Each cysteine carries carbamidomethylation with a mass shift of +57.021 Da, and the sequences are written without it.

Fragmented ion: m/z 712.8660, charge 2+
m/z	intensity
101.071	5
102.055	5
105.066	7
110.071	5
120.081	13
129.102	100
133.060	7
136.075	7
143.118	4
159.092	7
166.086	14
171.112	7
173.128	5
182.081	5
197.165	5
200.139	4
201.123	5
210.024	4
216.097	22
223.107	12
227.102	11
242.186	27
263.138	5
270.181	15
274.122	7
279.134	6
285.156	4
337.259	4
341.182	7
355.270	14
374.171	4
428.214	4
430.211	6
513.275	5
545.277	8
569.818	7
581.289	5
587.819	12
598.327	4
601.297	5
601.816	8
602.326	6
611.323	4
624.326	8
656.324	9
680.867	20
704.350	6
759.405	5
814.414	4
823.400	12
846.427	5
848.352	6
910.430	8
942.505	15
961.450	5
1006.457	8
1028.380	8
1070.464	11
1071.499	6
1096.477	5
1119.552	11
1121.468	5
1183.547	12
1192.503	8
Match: IKICSPDKM[+15.9949]IGF
Confidence in the match: 99%
Molecular formula: C63H105N15O18S2; Matched intensity: 43%; Bonds covered: 10 of 11; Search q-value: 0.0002; From protein: Vesicle-fusing ATPase (NSF, P46459); Location: 565-576; Taxon: Homo sapiens; Observed mass: 1423.717 Da; Order taken from the database: P6-D7
Fragment annotation: 120.081: Imm-F, 166.086: y1+, 223.107: y2+, 242.186: b2+, 337.259: b3-H2O+, 341.182: internal PDK, 355.270: b3+, 428.214: internal SPDK, 545.277: b9++, 601.297: internal PDKM[+15.9949]I, 601.816: b10++, 602.326: b5+, 611.323: y5+, 624.326: y11-CH4SO++, 656.324: y11++, 680.867: parent-CH4SO++, 704.350: parent-NH3++, 759.405: y7-CH4SO+, 814.414: b7+, 823.400: y7+, 910.430: y8+, 942.505: b8+, 1006.457: y9-CH4SO+, 1070.464: y9+, 1119.552: y10-CH4SO+, 1183.547: y10+

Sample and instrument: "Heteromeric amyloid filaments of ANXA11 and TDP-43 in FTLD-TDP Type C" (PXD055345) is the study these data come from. Species of origin: Homo sapiens. The sample: material: prefrontal cortex, sarkosyl-insoluble filament extract; clinical group: FTLD-TDP type C; extract: sarkosyl-insoluble, chymotrypsin digest; fraction: 1. Cleavage enzyme: chymotrypsin. Instrument: Q Exactive Plus; fragmentation: HCD.